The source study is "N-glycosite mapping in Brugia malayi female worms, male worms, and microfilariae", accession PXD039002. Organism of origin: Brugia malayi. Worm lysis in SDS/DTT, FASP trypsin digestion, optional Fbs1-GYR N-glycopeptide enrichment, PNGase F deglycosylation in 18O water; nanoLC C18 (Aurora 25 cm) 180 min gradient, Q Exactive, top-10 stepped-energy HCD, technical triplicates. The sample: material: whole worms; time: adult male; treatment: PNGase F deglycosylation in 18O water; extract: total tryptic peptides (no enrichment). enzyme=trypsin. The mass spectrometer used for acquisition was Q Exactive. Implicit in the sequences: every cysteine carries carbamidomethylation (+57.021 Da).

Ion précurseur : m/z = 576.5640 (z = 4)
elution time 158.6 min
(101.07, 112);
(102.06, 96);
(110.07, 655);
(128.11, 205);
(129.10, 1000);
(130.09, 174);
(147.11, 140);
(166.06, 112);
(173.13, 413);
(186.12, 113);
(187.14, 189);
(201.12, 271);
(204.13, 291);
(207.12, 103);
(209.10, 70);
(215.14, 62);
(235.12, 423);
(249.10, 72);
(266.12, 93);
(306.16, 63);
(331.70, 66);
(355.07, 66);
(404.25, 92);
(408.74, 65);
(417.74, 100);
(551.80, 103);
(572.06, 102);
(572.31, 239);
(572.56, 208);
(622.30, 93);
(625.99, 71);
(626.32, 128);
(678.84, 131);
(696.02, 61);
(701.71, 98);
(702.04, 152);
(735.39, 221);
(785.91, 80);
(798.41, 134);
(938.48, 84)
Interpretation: VTVKPHATILSETQHQESLGK
Posterior probability: 0.99
Modified residues: none; Formula: C100H167N29O33; Calculated monoisotopic mass: 2302.2281 Da; Precursor error: -0.5 ppm; Explained intensity: 93%; Source protein: Prion-like-, putative (Bma-ketn-1, A0A4E9FQM8); Location: 1490-1510; Species: Brugia malayi; Observed mass: 2302.227 Da
Interpreted peaks: 129.10: y1-H2O; 110.07: imm H; 235.12: int. PH; 173.13: a2; 204.13: y2; 201.12: b2; 572.31: p-NH3(4+); 735.39: y13(2+); 572.56: p-NH3(4+) 13C; 187.14: int. TI-CO; 130.09: y1-NH3; 702.04: y19(3+) 13C; 147.11: y1; 798.41: y7; 678.84: y12(2+); 626.32: y17(3+) 13C; 186.12: y2-H2O; 101.07: imm Q; 207.12: int. PH-CO; 551.80: y20(4+); 572.06: p-H2O(4+); 417.74: b8(2+); 701.71: y19(3+); 102.06: imm E; 266.12: int. QH; 622.30: y11(2+); 404.25: y4; 938.48: y17(2+); 785.91: y14(2+); 625.99: y17(3+); 209.10: int. HA; 331.70: b6(2+); 408.74: b8-H2O(2+); 306.16: int. PHA; 215.14: int. TI